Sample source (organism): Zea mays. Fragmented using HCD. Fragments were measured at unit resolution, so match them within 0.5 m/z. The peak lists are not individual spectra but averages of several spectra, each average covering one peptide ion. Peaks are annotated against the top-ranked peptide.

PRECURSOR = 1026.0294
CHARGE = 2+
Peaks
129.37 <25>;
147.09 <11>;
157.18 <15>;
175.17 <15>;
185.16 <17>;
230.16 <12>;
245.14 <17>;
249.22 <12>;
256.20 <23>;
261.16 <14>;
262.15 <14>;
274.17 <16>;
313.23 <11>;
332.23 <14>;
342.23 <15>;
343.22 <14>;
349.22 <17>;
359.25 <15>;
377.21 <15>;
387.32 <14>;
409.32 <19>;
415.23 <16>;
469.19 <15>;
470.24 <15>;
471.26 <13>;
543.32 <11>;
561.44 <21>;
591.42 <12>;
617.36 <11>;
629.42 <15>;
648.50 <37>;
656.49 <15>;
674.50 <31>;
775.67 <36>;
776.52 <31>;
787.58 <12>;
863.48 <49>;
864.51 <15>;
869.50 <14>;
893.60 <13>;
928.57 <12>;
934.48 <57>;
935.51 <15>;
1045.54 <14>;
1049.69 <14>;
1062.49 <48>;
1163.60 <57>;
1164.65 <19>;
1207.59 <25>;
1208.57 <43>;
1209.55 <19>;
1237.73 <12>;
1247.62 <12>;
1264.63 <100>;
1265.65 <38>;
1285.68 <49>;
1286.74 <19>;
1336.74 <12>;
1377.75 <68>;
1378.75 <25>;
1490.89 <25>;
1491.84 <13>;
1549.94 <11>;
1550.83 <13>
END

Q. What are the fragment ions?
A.
m/z 157.18: a2 or y1-H2O
m/z 175.17: y1
m/z 185.16: b2
m/z 245.14: y2-NH3
m/z 262.15: y2
m/z 332.23: b3
m/z 349.22: y3
m/z 415.23: b4-H2O
m/z 543.32: b5-H2O
m/z 561.44: b5
m/z 591.42: y6
m/z 648.50: y7
m/z 656.49: b6-H2O
m/z 674.50: b6
m/z 787.58: b7
m/z 863.48: y9
m/z 864.51: y9 isotope
m/z 934.48: y10
m/z 935.51: y10 isotope
m/z 1045.54: y11-NH3
m/z 1062.49: y11
m/z 1163.60: y12
m/z 1164.65: y12 isotope
m/z 1247.62: y13-NH3
m/z 1264.63: y13
m/z 1265.65: y13 isotope
m/z 1377.75: y14
m/z 1378.75: y14 isotope
m/z 1490.89: y15
m/z 1491.84: y15 isotope

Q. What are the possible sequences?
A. AIFTQLLTTQASQGGNASSR 99%

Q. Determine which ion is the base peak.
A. For m/z 1264.63, the assignment is y13: the last 13 residues (TTQASQGGNASSR), charge 1+.

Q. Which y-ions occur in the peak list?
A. y1, y2, y3, y6, y7, y9, y10, y11, y12, y13, y14 and y15.